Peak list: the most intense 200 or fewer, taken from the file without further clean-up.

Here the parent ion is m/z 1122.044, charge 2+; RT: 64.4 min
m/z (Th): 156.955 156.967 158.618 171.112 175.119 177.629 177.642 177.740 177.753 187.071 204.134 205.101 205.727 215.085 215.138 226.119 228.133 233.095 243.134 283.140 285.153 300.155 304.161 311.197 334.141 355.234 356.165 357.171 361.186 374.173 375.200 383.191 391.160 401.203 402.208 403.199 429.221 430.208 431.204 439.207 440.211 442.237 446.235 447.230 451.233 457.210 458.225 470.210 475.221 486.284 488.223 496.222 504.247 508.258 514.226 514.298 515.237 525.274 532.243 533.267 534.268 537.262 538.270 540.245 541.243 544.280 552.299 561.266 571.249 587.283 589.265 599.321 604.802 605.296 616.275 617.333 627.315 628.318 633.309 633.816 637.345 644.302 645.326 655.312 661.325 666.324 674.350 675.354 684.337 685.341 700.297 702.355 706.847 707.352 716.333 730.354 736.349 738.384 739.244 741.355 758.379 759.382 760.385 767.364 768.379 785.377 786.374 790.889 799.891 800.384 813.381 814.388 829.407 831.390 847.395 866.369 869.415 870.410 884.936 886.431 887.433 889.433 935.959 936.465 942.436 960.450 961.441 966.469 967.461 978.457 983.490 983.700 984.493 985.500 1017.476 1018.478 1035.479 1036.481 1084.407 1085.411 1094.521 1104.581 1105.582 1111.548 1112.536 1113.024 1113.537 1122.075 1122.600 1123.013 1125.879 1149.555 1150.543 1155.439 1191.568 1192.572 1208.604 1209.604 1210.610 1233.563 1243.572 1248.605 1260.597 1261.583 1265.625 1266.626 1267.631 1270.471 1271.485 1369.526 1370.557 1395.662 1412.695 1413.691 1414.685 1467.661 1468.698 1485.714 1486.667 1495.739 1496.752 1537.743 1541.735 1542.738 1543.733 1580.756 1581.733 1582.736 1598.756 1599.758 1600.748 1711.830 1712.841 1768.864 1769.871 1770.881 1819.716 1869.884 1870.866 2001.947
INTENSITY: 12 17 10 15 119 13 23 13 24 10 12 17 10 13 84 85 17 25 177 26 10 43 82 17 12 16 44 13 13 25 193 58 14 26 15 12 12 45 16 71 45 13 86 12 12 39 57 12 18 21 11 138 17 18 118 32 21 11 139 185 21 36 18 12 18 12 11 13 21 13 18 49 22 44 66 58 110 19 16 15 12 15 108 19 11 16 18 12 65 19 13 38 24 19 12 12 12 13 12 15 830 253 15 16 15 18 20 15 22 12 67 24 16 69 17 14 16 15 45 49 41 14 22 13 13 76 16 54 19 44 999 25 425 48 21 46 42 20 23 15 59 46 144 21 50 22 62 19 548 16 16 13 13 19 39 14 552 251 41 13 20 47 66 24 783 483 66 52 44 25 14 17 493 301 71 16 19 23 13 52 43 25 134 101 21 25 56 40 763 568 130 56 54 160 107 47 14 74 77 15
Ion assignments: 175.119: y1 +R; 304.161: y2 +E; 375.200: y3 +A; 446.235: y4 +A; 533.267: y5 +S; 661.325: y6 +Q; 758.379: y7 +P; 886.431: y8 +Q; 983.490: y9 +P; 1111.548: y10 +Q; 1208.604: y11 +P; 604.802: y11 2+; 1265.625: y12 +G; 633.309: y12 2+; 1412.695: y13 +F; 706.847: y13 2+; 1541.735: y14 +E; 1598.756: y15 +G; 799.891: y15 2+; 1711.830: y16 +I; 1768.864: y17 +G; 884.936: y17 2+; 1869.884: y18 +T; 243.134: b2 +EL; 374.173: b3 +M; 475.221: b4 +T; 532.243: b5 +G; 645.326: b6 +I; 702.355: b7 +G; 831.390: b8 +E; 978.457: b9 +F; 1035.479: b10 +G; 1260.597: b12 +PQ; 1485.714: b14 +PQ; 644.302: y6-NH3; 741.355: y7-NH3; 869.415: y8-NH3; 966.469: y9-NH3; 1094.521: y10-NH3; 1191.568: y11-NH3; 1248.605: y12-NH3; 1395.662: y13-NH3; 1580.756: y15-H2O; 1581.733: y15-NH3; 356.165: b3-H2O; 457.210: b4-H2O; 514.226: b5-H2O; 627.315: b6-H2O; 684.337: b7-H2O; 813.381: b8-H2O; 960.450: b9-H2O; 1017.476: b10-H2O; 1243.572: b12-NH3; 1468.698: b14-NH3; 215.138: a2; 447.230: a4; 504.247: a5; 617.333: a6; 674.350: a7; 1113.537: precursor-NH3 2+; 171.112: internal GI; 187.071: internal GE; 205.101: internal MT-CO; 215.085: internal MT-H2O; 226.119: internal PQ; 228.133: internal GIG; 233.095: internal MT; 283.140: internal GPQ; 300.155: internal IGE; 334.141: internal GEF; 391.160: internal GEFG; 403.199: internal LMTG; 430.208: internal FGPQ; 451.233: internal PQPQ; 357.171: b3-H2O iso1; 534.268: y5 iso1; 628.318: b6-H2O iso1; 633.816: y12 2+ iso1; 675.354: a7 iso1; 685.341: b7-H2O iso1; 707.352: y13 2+ iso1; 759.382: y7 iso1; 760.385: y7 iso2; 814.388: b8-H2O iso1; 887.433: y8 iso1; 984.493: y9 iso1; 985.500: y9 iso2; 1036.481: b10 iso1; 1192.572: y11-NH3 iso1; 1209.604: y11 iso1; 1210.610: y11 iso2; 1266.626: y12 iso1; 1267.631: y12 iso2; 1413.691: y13 iso1; 1414.685: y13 iso2; 1542.738: y14 iso1; 1543.733: y14 iso2; 1582.736: y15-NH3 iso1; 1599.758: y15 iso1; 1600.748: y15 iso2; 1712.841: y16 iso1; 1769.871: y17 iso1; 1770.881: y17 iso2
First choice: ELMTGIGEFGPQPQPQSAAER
Est. probability: 0.99
Mods: none; Theoretical neutral mass: 2242.0688 Da; From protein: Peptide chain release factor 3 (prfC, A1B0I9); Residues: 268-288; Taxon: Paracoccus denitrificans; Precursor neutral mass: 2242.073 Da; Stretches of unproven order: E1-L2

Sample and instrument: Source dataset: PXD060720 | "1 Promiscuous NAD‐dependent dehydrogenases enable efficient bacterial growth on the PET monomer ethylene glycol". This sample is of Paracoccus denitrificans SD1 origin. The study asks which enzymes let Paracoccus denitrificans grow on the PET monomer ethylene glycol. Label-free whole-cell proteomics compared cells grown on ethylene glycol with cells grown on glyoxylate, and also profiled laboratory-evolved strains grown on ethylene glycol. The sample: material: cells. The sample was digested using trypsin. Instrument = Orbitrap Exploris 480; fragmentation = HCD.